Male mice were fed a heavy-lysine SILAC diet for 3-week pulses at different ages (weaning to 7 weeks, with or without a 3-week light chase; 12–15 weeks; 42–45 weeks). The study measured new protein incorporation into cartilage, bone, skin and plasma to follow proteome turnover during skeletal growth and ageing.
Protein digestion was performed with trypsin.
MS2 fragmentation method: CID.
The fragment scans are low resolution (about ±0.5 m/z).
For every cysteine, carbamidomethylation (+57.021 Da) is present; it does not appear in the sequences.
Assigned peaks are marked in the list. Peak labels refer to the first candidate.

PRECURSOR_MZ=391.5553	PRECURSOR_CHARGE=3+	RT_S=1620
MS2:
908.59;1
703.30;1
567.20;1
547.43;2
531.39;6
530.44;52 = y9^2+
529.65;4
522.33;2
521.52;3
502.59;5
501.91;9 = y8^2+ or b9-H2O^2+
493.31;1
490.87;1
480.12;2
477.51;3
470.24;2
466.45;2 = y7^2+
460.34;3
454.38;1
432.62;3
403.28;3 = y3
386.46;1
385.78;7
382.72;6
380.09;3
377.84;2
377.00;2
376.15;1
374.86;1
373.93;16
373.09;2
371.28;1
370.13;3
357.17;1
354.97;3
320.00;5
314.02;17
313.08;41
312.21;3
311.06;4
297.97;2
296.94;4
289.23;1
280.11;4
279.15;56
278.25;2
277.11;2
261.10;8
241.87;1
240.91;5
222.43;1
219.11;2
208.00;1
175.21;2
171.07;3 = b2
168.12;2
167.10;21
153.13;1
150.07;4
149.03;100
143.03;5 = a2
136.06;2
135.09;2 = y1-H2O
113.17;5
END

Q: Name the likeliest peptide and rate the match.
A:
- IGAEVYHHLK(+6.02)	99%

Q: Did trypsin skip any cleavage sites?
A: None present.